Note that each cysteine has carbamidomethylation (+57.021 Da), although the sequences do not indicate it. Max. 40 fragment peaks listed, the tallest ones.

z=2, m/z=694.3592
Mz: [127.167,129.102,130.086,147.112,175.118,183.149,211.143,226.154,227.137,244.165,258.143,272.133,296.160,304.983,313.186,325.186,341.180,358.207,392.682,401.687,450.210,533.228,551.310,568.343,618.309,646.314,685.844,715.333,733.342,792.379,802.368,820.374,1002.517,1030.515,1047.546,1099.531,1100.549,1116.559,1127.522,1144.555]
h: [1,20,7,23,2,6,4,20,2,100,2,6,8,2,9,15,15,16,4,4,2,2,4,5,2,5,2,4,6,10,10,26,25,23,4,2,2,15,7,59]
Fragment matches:
147.112: y1
244.165: y2
358.207: y3
568.343: y5
272.133: b2
533.228: b5
646.314: b6
733.342: b7
820.374: b8
1030.515: b10
1144.555: b11
129.102: y1-18
130.086: y1-17
226.154: y2-18
227.137: y2-17
341.180: y3-17
715.333: b7-18
802.368: b8-18
401.687: b8-18^2+
450.210: b9-18^2+
1127.522: b11-17
792.379: a8
1002.517: a10
1116.559: a11
685.844: precursor-17^2+
183.149: internal PL-28
211.143: internal PL
325.186: internal PLN
First choice: RDSSSLSSPLNPK
Certainty: 99%
Next best: none
Mods: none
Chemical formula: C57H98N18O22
Error: -4.7 ppm
Share of listed intensity explained: 91%
Bonds covered: 8 of 12
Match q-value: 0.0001
Species: Mus musculus

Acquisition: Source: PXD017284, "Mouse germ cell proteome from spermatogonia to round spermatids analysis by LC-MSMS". The sample was sourced from Mus musculus. Sample conditions: material: male germ cells; fraction: fraction 3. The proteins had been digested by trypsin. Measured on Q Exactive HF (HCD).